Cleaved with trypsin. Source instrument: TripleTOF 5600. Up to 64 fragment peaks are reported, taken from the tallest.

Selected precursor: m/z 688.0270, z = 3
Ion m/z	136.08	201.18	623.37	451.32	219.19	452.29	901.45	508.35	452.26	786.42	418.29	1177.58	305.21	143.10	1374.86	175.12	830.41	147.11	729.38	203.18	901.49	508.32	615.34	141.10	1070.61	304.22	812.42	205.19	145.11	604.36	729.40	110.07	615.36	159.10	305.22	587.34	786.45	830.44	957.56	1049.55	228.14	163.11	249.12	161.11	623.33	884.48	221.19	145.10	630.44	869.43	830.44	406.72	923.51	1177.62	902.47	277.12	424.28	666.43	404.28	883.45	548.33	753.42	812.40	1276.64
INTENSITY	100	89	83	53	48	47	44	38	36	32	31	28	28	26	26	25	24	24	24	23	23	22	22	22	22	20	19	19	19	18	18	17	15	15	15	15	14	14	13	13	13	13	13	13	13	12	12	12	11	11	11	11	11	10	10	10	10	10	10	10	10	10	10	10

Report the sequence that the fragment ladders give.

The uncharged mass of the precursor at m/z 688.0270 (3+) is 2061.059 Da.

y series, read from the C-terminus, beginning at water plus a proton (19.018):
y1 451.32: +432.30 = K(+304.21)
y2 508.35: +57.03 = G
y3 623.37: +115.02 = maybe D
y4 786.42: +163.05 = Y
From: last y ion; to: whole peptide (MH+); difference: 1275.65 = residues not identified by this step

Starting from a proton (1.007), the b series reads from the N-terminus:
b1 452.29: +451.28 = F with the terminal +304.21
b2 615.34: +163.05 = Y
b3 729.38: +114.04 = N
b4 830.44: +101.06 = T
b5 901.49: +71.05 = A

b 901.49 plus y 786.42 differs from the neutral mass plus two protons by 375.16 = residues not identified by this step

From these steps alone: (itraq8)-FYNTA<375.16>Y<115.02>GK(itraq8).

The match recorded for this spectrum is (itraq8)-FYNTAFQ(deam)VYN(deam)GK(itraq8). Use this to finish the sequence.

Gap 375.16 -> FQ(deam)V (375.179)
Gap 115.02 -> N(deam) (115.027)
The peptide's calculated mass is 2061.067 Da.

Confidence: probable
Peak assignments:
ion	m/z
immonium Y	136.08
y(3)+	623.37
y(1)+	451.32
b(1)+	452.29
y(2)+	508.35
y(4)+	786.42
b(7)+	1177.58
b(3)+	729.38
b(5)+	901.49
b(2)+	615.34
b(4)-H2O+	812.42
a(2)+	587.34
b(4)+	830.44
a(1)+	424.28
b(5)-H2O+	883.45
b(8)+	1276.64